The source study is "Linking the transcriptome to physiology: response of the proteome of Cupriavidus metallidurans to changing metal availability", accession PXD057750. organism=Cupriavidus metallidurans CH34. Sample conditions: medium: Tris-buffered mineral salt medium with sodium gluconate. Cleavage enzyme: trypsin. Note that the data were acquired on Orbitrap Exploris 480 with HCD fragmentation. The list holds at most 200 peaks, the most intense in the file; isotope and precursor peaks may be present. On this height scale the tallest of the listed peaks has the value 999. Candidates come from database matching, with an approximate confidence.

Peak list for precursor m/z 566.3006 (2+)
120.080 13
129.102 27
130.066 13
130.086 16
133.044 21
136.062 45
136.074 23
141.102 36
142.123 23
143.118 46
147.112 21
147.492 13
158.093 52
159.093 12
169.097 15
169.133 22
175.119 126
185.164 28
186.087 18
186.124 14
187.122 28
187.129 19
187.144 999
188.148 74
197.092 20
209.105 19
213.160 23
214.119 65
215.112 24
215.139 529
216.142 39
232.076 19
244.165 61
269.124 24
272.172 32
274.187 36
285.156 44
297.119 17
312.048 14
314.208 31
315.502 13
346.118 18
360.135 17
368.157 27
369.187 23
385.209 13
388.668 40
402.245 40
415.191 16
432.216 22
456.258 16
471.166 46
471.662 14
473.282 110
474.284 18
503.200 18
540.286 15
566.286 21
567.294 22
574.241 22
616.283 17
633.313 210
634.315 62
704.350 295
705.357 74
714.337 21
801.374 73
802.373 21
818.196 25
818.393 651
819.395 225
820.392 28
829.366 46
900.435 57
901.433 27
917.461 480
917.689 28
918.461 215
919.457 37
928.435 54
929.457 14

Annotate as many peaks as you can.
y1 +R at 175.119; y2 +V at 274.187; y3 +Q at 402.245; y4 +A at 473.282; y5 +C(+57.02) at 633.313; y6 +A at 704.350; y7 +N at 818.393; y8 +V at 917.461; b2 +TL at 215.139; b3 +V at 314.208; y1-NH3 at 158.093; y4-NH3 at 456.258; y5-NH3 at 616.283; y7-NH3 at 801.374; y8-NH3 at 900.435; a2 at 187.144; int LV-CO at 185.164; int NA at 186.087; int VN-CO at 186.124; int LV at 213.160; int VN at 214.119; int AC(+57.02) at 232.076; int VNA at 285.156; int NAC(+57.02) at 346.118; int C(+57.02)AQ at 360.135; Imm-C(cam) at 133.044; a2 13C at 188.148; b2 13C at 216.142; y4 13C at 474.284; y5 13C at 634.315; y6 13C at 705.357; y7-NH3 13C at 802.373; y7 13C at 819.395; y7 13C2 at 820.392; y8-NH3 13C at 901.433; y8 13C at 918.461; y8 13C2 at 919.457

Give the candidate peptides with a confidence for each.
1. TLVNAC(+57.02)AQVR (prob. 99%)

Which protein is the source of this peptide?
Oxidoreductase, Zn-dependent and NAD(P)-binding protein (yhdH, Q1LIG5), residues 231 to 240.

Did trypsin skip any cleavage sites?
No missed sites.